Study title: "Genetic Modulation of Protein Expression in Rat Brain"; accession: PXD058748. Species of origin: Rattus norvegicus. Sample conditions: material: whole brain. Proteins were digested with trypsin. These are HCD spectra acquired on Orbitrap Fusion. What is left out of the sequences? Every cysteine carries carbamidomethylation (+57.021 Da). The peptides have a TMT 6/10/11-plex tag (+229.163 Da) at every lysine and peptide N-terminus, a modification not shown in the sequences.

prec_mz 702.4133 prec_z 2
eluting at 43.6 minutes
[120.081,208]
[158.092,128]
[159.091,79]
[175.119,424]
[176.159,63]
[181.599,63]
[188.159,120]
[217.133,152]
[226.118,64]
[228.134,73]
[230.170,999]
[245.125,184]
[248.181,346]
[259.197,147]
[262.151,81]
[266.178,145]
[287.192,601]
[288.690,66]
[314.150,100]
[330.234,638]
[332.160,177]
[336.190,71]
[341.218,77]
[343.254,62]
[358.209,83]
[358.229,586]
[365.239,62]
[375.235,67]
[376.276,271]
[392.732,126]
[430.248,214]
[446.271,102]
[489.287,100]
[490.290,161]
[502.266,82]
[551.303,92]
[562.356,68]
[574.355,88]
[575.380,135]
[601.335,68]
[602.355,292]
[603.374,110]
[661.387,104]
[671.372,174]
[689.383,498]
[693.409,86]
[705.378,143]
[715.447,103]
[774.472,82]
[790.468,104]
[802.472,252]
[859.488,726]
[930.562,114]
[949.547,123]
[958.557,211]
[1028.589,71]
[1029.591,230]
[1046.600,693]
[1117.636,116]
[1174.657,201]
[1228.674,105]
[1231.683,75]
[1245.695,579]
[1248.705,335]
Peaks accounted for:
y1 +R	175.119
y2 +S	262.151
y3 +L	375.235
y4 +A	446.271
y7 +LGV	715.447
y9 +FS	949.547
y10 +P	1046.600
y11 +A	1117.636
b1 +G	287.192
b2 +A	358.229
b4 +PF	602.355
b5 +S	689.383
b6 +L	802.472
b7 +G	859.488
b8 +V	958.557
b9 +A	1029.591
y1-17	158.092
y2-17	245.125
y3-17	358.209
y10-18	1028.589
b5-18	671.372
a1	259.197
a2	330.234
a4	574.355
a5	661.387
a6	774.472
a8	930.562
prec-18^2	693.409
internal-GVA	228.134
internal-PFS-18	314.150
internal-PFS	332.160
internal-LGVA	341.218
internal-PFSLG	502.266
internal-PFSLGV	601.335
imm F	120.081
cleaved tag	230.170
Sequence: GAPFSLGVALSR
Match probability: 99%
Competing matches: -
Molecular formula: C61[13C]4H107N16[15N]O17 | Calculated mass: 1402.8135 Da | Precursor mass error: -1.1 ppm | Explained intensity: 68% | Bonds covered: 11 of 11 | Taxon: Rattus norvegicus | Order not fixed by the main ion series: none